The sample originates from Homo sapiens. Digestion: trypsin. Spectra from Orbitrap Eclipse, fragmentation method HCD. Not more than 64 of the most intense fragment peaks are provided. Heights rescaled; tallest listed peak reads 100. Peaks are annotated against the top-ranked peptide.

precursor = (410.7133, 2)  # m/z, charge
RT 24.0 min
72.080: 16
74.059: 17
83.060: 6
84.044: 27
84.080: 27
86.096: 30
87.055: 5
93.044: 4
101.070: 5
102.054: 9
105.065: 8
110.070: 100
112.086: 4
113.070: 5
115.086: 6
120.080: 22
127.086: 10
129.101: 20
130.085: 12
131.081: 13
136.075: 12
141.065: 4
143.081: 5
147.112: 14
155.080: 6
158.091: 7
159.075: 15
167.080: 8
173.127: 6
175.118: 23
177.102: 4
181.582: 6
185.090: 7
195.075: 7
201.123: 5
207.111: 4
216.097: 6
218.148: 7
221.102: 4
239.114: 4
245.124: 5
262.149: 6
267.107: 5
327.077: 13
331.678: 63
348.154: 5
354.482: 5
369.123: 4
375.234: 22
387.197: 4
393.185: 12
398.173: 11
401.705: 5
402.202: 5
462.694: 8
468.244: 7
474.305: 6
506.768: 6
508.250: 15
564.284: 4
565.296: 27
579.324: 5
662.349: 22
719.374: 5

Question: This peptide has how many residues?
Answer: A total of 8 residues.

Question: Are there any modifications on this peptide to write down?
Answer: No.

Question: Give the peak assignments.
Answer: a1 (74.059); imm K-NH3 (84.080); y1-H2O (129.101); y1-NH3 (130.085); a2 (131.081); imm Y (136.075); b2-H2O (141.065); y1 (147.112); b2 (159.075); y2-NH3 (201.123); y2 (218.148); y6^2+ (331.678); int PSY (348.154); precursor-H2O^2+ (401.705); precursor-NH3^2+ (402.202); y4 (468.244); y5 (565.296); y6 (662.349); y7 (719.374)

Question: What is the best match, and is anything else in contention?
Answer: TGPPSYAK
Estimated confidence: 99%

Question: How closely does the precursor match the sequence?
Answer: Theory gives m/z 410.7136; the error is then -0.8 ppm.

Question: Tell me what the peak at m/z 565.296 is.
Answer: Assignment for m/z 565.296: y5, i.e. the last 5 residues (PSYAK), charge 1+.

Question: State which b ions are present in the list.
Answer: b2.